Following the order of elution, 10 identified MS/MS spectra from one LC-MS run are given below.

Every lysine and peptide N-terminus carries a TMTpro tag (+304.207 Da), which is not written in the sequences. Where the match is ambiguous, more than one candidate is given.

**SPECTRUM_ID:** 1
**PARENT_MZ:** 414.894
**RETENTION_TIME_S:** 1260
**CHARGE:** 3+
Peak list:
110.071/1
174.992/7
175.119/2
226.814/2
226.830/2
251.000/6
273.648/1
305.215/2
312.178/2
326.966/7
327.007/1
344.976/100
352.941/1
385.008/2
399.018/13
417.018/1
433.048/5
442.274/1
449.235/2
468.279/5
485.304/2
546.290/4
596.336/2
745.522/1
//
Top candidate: YQTPHHR (confidence 90%)
Intensity explained: 12%
Assigned peaks: [(110.071, "Imm-H"), (175.119, "y1"), (273.648, "y4²⁺"), (305.215, "cleaved tag"), (312.178, "y2"), (449.235, "y3"), (468.279, "b1"), (546.290, "y4"), (596.336, "b2")]

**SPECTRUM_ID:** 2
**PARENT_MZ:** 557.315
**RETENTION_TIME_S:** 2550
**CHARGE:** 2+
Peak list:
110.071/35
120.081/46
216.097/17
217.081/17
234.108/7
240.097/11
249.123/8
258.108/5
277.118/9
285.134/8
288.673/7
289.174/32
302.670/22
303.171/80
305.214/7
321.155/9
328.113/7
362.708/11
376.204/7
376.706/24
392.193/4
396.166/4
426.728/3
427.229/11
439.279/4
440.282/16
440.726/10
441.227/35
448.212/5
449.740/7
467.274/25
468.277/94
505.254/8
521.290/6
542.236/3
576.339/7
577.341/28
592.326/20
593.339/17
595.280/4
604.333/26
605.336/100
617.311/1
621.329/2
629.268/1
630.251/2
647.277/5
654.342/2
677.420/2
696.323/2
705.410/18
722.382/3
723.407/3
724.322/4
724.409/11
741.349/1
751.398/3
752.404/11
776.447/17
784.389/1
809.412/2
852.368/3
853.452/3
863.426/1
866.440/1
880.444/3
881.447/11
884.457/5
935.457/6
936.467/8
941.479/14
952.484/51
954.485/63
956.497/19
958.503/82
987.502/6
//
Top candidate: SEALAYR (confidence 90%)
Intensity explained: 9%
Assigned peaks: [(305.214, "cleaved tag"), (321.155, "y2-NH3"), (392.193, "y3-NH3"), (521.290, "b2"), (592.326, "b3"), (593.339, "y5"), (677.420, "a4"), (705.410, "b4"), (722.382, "y6"), (776.447, "b5")]

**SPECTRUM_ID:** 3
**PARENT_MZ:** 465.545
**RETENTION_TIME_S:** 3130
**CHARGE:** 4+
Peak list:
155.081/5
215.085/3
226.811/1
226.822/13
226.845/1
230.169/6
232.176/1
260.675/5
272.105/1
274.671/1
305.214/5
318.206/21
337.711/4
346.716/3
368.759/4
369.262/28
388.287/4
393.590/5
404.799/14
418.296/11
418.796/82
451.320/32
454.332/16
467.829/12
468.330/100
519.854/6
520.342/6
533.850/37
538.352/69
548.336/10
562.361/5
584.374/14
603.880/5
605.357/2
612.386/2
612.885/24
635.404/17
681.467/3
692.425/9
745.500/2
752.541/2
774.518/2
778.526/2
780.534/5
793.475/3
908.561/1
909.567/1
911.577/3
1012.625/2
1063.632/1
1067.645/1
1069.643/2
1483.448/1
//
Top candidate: KVVMTGPSK (confidence 99%)
Intensity explained: 76%
Assigned peaks: [(155.081, "internal GP"), (260.675, "y2-H2O²⁺"), (305.214, "cleaved tag"), (318.206, "y3²⁺"), (337.711, "y4-H2O²⁺"), (346.716, "y4²⁺"), (369.262, "b1²⁺"), (418.796, "b2²⁺"), (451.320, "y1"), (468.330, "b3²⁺"), (520.342, "y2-H2O"), (533.850, "b4²⁺"), (538.352, "y2"), (584.374, "b5²⁺"), (603.880, "b6-H2O²⁺"), (612.885, "b6²⁺"), (635.404, "y3"), (692.425, "y4"), (793.475, "y5")]

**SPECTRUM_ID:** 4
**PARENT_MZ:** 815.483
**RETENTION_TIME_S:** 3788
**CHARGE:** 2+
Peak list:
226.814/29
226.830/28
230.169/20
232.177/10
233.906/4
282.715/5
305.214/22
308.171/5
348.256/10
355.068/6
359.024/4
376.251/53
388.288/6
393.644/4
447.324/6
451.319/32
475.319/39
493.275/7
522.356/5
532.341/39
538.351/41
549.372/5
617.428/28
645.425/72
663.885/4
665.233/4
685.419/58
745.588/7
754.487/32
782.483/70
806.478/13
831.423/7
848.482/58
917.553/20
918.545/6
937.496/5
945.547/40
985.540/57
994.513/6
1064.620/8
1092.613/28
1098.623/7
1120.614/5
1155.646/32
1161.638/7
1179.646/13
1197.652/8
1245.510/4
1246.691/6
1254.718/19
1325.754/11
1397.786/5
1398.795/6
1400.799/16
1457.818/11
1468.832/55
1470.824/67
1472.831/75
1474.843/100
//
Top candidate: AVGLHYFSK (confidence 99%)
Intensity explained: 60%
Assigned peaks: [(305.214, "cleaved tag"), (308.171, "internal GLH"), (348.256, "a1"), (376.251, "b1"), (447.324, "a2"), (451.319, "y1"), (475.319, "b2"), (493.275, "y5²⁺"), (532.341, "b3"), (538.351, "y2"), (617.428, "a4"), (645.425, "b4"), (685.419, "y3"), (754.487, "a5"), (782.483, "b5"), (806.478, "prec-H2O²⁺"), (848.482, "y4"), (917.553, "a6"), (945.547, "b6"), (985.540, "y5"), (1064.620, "a7"), (1092.613, "b7"), (1098.623, "y6"), (1155.646, "y7"), (1161.638, "b8-H2O"), (1179.646, "b8"), (1254.718, "y8")]

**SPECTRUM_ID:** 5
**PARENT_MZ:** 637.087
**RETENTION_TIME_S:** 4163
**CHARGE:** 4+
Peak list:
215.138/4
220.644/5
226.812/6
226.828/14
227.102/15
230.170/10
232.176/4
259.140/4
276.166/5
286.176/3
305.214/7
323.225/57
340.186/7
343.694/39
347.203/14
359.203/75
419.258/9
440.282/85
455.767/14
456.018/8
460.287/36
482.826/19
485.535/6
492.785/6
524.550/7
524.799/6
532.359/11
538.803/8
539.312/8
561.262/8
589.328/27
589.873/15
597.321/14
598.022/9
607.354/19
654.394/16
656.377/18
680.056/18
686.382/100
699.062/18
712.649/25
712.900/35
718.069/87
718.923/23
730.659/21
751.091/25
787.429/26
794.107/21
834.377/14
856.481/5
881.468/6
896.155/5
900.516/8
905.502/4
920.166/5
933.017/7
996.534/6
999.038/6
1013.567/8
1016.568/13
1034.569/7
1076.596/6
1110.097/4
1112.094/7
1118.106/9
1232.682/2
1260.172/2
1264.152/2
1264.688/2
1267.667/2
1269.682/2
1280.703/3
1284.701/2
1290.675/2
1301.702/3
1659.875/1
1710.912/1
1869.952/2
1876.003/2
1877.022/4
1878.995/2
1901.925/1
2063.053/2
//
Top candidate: NIKVDEAGFEAAMEEQR (confidence 90%)
Intensity explained: 9%
Assigned peaks: [(305.214, "cleaved tag"), (419.258, "b1"), (482.826, "b3²⁺"), (532.359, "b4²⁺"), (561.262, "y4"), (589.873, "b5²⁺"), (654.394, "b6²⁺"), (834.377, "y7"), (856.481, "b10²⁺")]

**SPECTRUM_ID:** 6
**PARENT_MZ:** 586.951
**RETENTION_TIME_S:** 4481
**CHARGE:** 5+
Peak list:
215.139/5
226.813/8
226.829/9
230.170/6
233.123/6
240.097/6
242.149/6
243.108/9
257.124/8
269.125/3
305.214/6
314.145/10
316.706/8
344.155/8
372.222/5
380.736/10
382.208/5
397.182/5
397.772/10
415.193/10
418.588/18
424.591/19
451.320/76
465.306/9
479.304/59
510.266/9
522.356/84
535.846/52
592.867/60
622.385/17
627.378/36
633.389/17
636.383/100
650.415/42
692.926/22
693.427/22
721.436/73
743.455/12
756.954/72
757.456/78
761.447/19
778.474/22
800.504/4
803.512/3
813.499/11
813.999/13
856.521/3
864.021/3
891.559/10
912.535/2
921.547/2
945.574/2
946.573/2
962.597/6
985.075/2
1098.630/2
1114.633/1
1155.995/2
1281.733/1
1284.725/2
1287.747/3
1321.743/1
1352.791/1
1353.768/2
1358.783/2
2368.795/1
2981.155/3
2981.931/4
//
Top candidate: KGYINSLGALTGGQALQQAK (confidence 99%)
Intensity explained: 82%
Assigned peaks: [(215.139, "internal LT"), (242.149, "internal LQ"), (243.108, "internal GGQ"), (257.124, "internal QQ"), (305.214, "cleaved tag"), (314.145, "internal GGQA"), (344.155, "internal TGGQ"), (397.772, "b2²⁺"), (451.320, "y1"), (479.304, "b3²⁺"), (522.356, "y2"), (535.846, "b4²⁺"), (592.867, "b5²⁺"), (627.378, "b6-H2O²⁺"), (633.389, "y3-NH3"), (636.383, "b6²⁺"), (650.415, "y3"), (692.926, "b7²⁺"), (693.427, "b7²⁺ iso1"), (721.436, "b8²⁺"), (756.954, "b9²⁺"), (757.456, "b9²⁺ iso1"), (761.447, "y4-NH3"), (778.474, "y4"), (813.499, "b10²⁺"), (813.999, "b10²⁺ iso1"), (864.021, "b11²⁺"), (891.559, "y5"), (912.535, "b13-NH3²⁺"), (945.574, "y6-NH3"), (946.573, "y6-NH3 iso1"), (962.597, "y6"), (985.075, "b14²⁺")]

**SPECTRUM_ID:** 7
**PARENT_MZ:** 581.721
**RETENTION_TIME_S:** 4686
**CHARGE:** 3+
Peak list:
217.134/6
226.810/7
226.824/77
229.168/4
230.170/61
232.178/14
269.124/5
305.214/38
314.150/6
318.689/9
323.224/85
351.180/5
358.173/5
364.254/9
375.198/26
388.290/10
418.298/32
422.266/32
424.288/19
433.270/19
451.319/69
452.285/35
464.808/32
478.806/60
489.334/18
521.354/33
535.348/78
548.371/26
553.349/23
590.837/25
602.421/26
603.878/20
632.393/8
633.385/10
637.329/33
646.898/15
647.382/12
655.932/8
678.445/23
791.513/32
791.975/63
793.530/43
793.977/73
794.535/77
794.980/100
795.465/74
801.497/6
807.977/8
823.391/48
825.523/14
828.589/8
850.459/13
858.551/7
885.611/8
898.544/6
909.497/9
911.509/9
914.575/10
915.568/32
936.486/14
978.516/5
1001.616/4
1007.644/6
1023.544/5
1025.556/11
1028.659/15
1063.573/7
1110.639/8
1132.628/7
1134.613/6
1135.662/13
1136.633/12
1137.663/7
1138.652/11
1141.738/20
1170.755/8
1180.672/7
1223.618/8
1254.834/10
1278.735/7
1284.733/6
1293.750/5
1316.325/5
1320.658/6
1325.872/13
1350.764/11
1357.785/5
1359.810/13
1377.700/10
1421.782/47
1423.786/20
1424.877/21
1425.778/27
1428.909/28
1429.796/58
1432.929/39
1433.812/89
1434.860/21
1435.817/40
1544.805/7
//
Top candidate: LAILLGPGRPK (confidence 90%)
Intensity explained: 14%
Assigned peaks: [(305.214, "cleaved tag"), (418.298, "b1"), (451.319, "y1"), (489.334, "b2"), (548.371, "y2"), (602.421, "b3"), (828.589, "b5"), (858.551, "y5"), (885.611, "b6"), (898.544, "y6-NH3"), (915.568, "y6"), (1028.659, "y7"), (1141.738, "y8"), (1254.834, "y9"), (1325.872, "y10")]

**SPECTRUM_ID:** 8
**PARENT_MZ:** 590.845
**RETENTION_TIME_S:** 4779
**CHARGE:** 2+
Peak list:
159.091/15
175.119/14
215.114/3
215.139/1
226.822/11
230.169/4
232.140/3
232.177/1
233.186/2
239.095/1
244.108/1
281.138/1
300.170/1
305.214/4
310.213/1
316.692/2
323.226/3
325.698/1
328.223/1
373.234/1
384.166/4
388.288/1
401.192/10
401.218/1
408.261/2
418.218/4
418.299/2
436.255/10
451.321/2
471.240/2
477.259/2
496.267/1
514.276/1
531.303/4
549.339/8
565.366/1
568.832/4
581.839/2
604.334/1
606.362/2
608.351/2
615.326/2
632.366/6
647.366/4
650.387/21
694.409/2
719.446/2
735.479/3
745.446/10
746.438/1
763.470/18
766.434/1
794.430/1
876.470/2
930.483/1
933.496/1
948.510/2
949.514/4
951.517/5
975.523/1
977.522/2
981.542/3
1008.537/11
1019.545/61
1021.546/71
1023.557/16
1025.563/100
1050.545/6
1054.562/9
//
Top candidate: MITLWGR (confidence 99%)
Intensity explained: 25%
Assigned peaks: [(159.091, "Imm-W"), (175.119, "y1"), (215.114, "y2-NH3"), (232.140, "y2"), (305.214, "cleaved tag"), (310.213, "internal ITL-H2O"), (328.223, "internal ITL"), (401.192, "y3-NH3"), (401.218, "internal TLW"), (408.261, "a1"), (418.218, "y3"), (436.255, "b1"), (514.276, "y4-NH3"), (531.303, "y4"), (549.339, "b2"), (581.839, "prec-H2O²⁺"), (615.326, "y5-NH3"), (650.387, "b3"), (735.479, "a4"), (763.470, "b4")]

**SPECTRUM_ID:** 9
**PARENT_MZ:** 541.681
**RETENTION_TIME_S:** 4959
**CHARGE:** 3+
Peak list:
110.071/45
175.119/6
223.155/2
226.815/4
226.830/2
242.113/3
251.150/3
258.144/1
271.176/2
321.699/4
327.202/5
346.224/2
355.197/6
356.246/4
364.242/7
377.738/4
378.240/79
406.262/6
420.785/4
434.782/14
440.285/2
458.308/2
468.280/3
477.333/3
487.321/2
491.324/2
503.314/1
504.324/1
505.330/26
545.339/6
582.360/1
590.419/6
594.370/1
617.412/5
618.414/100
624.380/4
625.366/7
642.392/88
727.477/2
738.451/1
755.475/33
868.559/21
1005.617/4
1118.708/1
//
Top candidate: TVLHLIPSGILR (confidence 99%)
Intensity explained: 92%
Assigned peaks: [(110.071, "Imm-H"), (175.119, "y1"), (223.155, "internal LH-CO"), (242.113, "internal PSG"), (251.150, "internal LH"), (258.144, "internal SGI"), (271.176, "y2-NH3"), (321.699, "y6²⁺"), (355.197, "internal IPSG"), (378.240, "b4²⁺"), (406.262, "b1"), (434.782, "b5²⁺"), (458.308, "y4"), (468.280, "internal PSGIL"), (477.333, "a2"), (487.321, "b2-H2O"), (491.324, "b6²⁺"), (503.314, "y9²⁺"), (505.330, "b2"), (545.339, "y5"), (590.419, "a3"), (618.414, "b3"), (624.380, "y6-H2O"), (625.366, "y6-NH3"), (642.392, "y6"), (727.477, "a4"), (738.451, "y7-NH3"), (755.475, "b4"), (868.559, "b5"), (1005.617, "y9"), (1118.708, "y10")]

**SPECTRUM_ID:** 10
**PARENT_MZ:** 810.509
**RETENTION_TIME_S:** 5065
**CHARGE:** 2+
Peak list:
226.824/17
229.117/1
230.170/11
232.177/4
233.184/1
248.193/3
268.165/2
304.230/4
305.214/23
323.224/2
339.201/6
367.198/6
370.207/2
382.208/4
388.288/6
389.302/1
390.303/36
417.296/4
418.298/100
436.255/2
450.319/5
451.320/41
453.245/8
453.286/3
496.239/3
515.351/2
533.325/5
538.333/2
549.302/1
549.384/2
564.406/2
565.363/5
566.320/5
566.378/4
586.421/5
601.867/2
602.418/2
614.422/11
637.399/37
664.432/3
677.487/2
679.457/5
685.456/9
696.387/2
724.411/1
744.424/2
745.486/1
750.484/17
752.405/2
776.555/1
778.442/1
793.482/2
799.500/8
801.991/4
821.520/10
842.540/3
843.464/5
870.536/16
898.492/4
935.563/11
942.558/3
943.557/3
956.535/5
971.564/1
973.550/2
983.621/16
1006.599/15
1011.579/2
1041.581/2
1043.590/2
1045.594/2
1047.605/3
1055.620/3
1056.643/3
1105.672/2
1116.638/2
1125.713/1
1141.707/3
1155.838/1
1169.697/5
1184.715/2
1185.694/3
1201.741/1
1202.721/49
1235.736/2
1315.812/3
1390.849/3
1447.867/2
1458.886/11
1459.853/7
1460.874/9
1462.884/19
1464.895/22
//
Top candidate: LPVANALWK (confidence 99%)
Intensity explained: 64%
Assigned peaks: [(268.165, "internal PVA"), (305.214, "cleaved tag"), (370.207, "internal ANAL"), (382.208, "internal PVAN"), (390.303, "a1"), (418.298, "b1"), (451.320, "y1"), (453.245, "internal PVANA"), (515.351, "b2"), (586.421, "a3"), (601.867, "y8²⁺"), (614.422, "b3"), (637.399, "y2"), (685.456, "b4"), (750.484, "y3"), (799.500, "b5"), (801.991, "prec-NH3²⁺"), (821.520, "y4"), (842.540, "a6"), (870.536, "b6"), (935.563, "y5"), (983.621, "b7"), (1006.599, "y6"), (1105.672, "y7"), (1141.707, "a8"), (1169.697, "b8"), (1185.694, "y8-NH3"), (1202.721, "y8")]

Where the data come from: Enzymatic digestion was performed using trypsin. MS/MS acquired on Orbitrap Fusion Lumos.